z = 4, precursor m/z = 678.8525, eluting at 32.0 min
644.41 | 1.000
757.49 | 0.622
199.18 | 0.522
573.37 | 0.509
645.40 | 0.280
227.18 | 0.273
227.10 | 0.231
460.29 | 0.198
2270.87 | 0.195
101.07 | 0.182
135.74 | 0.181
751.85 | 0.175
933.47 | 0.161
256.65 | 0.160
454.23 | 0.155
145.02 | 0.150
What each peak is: 460.29: y4; 573.37: y5; 644.41: y6; 757.49: y7; 227.18: b2; 751.85: b14++; 199.18: a2; 227.10: int PE; 454.23: int PEVQ; 101.07: immonium Q
Potential peptides:
- IIAEYQTHEGDTGSPEVQIAILTAR [probable, 90%]
Modified residues: none
Formula: C118H190N32O41
Calculated monoisotopic mass: 2711.3766 Da
Mass error: +1.6 ppm
Backbone bonds with an ion: 6 of 24
Protein: Small ribosomal subunit protein uS15 (rpsO, A0A4P9C6T0)
Position in protein: 10-34
Precursor neutral mass: 2711.381 Da
Order taken from the database: A3-S14, P15-Q18, L22-R25

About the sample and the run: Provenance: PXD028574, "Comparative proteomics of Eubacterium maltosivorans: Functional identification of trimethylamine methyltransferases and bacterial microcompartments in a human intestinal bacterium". Biological source: Eubacterium maltosivorans. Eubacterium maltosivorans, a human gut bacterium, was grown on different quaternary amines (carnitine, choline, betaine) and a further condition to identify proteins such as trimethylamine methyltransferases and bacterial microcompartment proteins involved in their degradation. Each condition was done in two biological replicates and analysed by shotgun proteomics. Cell pellets were sonicated, reduced (DTT), denatured (urea), alkylated (acrylamide), cleaned up by PAC on speedbeads, trypsin-digested overnight; peptides analysed by nanoLC-MS/MS on an Orbitrap Exploris 480. Sample details: material: cells; medium: basal medium with 2.5 g/L peptone and 2.5 g/L yeast extract; treatment: carnitine; dose: 20 mM; time: late exponential phase. Digestion enzyme: trypsin. The instrument was Orbitrap Exploris 480, and the fragmentation method was HCD.